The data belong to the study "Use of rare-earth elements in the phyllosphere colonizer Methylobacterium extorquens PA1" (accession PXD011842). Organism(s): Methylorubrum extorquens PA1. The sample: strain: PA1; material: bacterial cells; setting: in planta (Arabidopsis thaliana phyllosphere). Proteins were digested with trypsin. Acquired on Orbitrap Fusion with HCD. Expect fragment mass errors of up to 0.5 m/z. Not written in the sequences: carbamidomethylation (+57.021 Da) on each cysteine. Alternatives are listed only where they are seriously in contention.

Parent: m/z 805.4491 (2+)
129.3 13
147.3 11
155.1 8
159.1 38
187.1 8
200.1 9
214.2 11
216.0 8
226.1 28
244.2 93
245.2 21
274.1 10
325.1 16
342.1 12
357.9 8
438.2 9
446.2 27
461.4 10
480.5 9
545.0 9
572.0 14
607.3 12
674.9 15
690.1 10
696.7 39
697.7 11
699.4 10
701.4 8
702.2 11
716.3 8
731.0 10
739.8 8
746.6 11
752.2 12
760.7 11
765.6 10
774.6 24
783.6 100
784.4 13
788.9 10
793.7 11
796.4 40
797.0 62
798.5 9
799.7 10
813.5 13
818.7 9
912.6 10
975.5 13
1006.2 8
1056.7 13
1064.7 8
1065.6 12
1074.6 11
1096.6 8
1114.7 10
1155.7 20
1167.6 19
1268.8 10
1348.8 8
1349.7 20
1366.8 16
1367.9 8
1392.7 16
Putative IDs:
1) QAAALVNKDLGGLDPK: firm
Modified residues: none
Calculated monoisotopic mass: 1608.8835 Da
Mass error: +0.1 ppm
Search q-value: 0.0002
Protein's organism: Methylorubrum extorquens
Identified fragments: 244.2 (y2), 796.4 (precursor-H2O++), 226.1 (y2-H2O), 1349.7 (b14-NH3), 1155.7 (y11), 1366.8 (b14), 325.1 (b4-NH3), 1392.7 (y14-H2O), 129.3 (y1-H2O), 1056.7 (y10), 342.1 (b4), 147.3 (y1), 699.4 (y7), 1268.8 (y12), 438.2 (b5-NH3), 200.1 (b2), 1367.9 (b14 iso1), 1348.8 (b14-H2O), 1064.7 (b11-NH3)